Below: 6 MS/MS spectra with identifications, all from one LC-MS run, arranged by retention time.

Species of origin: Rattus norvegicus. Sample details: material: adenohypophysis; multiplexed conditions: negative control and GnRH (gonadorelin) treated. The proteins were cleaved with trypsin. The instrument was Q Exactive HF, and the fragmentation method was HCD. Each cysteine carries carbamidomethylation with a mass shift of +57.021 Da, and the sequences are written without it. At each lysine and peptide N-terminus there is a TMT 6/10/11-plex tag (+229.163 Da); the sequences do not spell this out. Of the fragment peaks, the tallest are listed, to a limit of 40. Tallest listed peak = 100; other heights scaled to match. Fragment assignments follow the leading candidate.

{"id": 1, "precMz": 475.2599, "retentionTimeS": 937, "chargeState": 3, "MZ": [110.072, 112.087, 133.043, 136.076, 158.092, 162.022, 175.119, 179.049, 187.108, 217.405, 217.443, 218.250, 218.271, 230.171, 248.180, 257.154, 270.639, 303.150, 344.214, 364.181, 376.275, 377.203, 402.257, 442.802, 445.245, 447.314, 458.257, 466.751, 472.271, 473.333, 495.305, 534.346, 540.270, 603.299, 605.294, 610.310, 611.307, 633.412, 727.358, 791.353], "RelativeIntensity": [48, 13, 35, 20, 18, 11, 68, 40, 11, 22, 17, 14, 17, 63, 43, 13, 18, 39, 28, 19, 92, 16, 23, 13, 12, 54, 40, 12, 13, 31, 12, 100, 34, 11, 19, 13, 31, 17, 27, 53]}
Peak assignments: y1 at 376.275, y2 at 447.314, y3 at 534.346, y4 at 633.412, b1 at 344.214, b2 at 458.257, b3 at 605.294, b5 at 791.353, b5-CH4SO at 727.358, cleaved tag at 230.171
Assignment: NNM(ox)ADVSAK [secure, 99%]
Modifications: oxidation on M3
Theoretical neutral mass: 1422.7543 Da
Neutral mass: 1422.758 Da

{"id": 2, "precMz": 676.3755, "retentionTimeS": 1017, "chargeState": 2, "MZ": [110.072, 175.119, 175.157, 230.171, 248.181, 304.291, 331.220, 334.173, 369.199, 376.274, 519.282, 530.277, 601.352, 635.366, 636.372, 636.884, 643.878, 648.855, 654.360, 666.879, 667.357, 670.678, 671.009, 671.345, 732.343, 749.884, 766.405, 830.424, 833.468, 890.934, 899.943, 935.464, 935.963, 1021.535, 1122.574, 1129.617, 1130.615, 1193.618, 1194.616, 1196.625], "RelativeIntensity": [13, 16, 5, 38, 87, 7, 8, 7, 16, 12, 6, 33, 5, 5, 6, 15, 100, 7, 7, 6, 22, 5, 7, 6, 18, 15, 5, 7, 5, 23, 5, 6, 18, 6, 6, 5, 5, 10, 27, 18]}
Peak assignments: y1 at 376.274, y7 at 833.468, y9 at 1021.535, b1 at 331.220, b3 at 519.282, cleaved tag at 230.171
Assignment: TGMGGATGNK [probable, 90%]
Modifications: only the fixed ones
Theoretical neutral mass: 1350.7331 Da
Neutral mass: 1350.736 Da

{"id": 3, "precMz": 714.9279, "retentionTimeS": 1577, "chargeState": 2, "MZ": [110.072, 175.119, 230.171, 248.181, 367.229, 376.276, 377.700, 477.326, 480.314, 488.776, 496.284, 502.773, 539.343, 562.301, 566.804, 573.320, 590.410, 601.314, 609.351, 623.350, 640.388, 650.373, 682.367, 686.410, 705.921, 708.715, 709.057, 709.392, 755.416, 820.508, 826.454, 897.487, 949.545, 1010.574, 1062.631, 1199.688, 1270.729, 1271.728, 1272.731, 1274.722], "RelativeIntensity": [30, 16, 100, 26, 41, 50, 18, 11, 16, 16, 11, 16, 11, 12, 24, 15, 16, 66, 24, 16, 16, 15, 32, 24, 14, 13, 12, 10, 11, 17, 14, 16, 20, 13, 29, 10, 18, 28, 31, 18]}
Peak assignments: y1 at 376.276, y2 at 477.326, y3 at 590.410, y5 at 820.508, y6 at 949.545, y7 at 1062.631, b1 at 367.229, b2 at 480.314, b3 at 609.351, precursor-H2O++ at 705.921, imm(H) at 110.072, cleaved tag at 230.171
Assignment: HLETELTK [secure, 99%]
Modifications: only the fixed ones
Theoretical neutral mass: 1427.8390 Da
Neutral mass: 1427.841 Da

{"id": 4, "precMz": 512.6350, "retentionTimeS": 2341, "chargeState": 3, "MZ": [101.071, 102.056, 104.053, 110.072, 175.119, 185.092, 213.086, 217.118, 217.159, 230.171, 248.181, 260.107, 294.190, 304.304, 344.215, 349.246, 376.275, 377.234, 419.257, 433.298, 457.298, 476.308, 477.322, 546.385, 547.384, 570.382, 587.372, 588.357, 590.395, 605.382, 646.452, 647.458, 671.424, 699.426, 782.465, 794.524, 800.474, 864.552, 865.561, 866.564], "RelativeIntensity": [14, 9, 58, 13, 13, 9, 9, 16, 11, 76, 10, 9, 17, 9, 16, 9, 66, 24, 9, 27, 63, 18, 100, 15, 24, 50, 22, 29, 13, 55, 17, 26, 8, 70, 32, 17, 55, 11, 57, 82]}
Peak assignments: y1 at 376.275, y2 at 477.322, y3 at 605.382, b1 at 344.215, b2 at 457.298, b3 at 570.382, b4 at 699.426, b5 at 800.474, y3-H2O at 587.372, y3-NH3 at 588.357, y3-H2O++ at 294.190, b5-H2O at 782.465, int. MQ at 260.107, imm(Q) at 101.071, imm(E) at 102.056, imm(M) at 104.053, cleaved tag at 230.171
Assignment: NLIETMQTK [secure, 99%]
Modifications: only the fixed ones
Theoretical neutral mass: 1534.8795 Da
Neutral mass: 1534.883 Da

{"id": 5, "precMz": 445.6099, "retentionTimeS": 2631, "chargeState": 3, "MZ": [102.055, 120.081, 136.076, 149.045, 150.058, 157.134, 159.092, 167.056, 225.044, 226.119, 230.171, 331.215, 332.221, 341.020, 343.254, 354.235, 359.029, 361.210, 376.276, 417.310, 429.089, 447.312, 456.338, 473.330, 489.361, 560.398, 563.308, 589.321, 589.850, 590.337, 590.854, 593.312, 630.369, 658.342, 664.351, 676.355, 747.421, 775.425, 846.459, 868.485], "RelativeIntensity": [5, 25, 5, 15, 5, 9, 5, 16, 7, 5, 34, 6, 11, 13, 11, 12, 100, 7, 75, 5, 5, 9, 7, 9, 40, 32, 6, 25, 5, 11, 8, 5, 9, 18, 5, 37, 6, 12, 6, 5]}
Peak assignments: y1 at 376.276, y2 at 489.361, y3 at 560.398, b1 at 343.254, b3 at 589.321, b4 at 676.355, b5 at 775.425, b6 at 846.459, b4-H2O at 658.342, cleaved tag at 230.171
Assignment: LMDSVALK [secure, 99%]
Modifications: only the fixed ones
Theoretical neutral mass: 1333.8045 Da
Neutral mass: 1333.808 Da

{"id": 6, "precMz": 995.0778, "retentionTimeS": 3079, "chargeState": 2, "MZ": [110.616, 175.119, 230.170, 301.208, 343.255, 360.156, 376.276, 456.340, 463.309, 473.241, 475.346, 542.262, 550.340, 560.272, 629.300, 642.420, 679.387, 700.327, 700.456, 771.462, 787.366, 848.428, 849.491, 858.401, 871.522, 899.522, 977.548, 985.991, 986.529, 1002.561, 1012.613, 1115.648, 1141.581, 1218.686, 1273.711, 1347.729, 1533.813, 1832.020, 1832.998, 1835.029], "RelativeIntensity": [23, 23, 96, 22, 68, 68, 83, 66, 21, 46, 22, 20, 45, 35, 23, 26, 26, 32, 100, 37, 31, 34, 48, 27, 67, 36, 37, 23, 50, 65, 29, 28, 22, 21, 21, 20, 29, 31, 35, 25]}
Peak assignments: y1 at 376.276, y2 at 463.309, y3 at 550.340, y4 at 679.387, y6 at 849.491, y7 at 977.548, y9 at 1218.686, y10 at 1347.729, y11 at 1533.813, b1 at 343.255, b2 at 456.340, b3 at 642.420, b4 at 771.462, b5 at 899.522, b6 at 1012.613, a5 at 871.522, cleaved tag at 230.170
Assignment: LLWEQLQGLESSK [secure, 99%]
Modifications: only the fixed ones
Theoretical neutral mass: 1988.1348 Da
Neutral mass: 1988.141 Da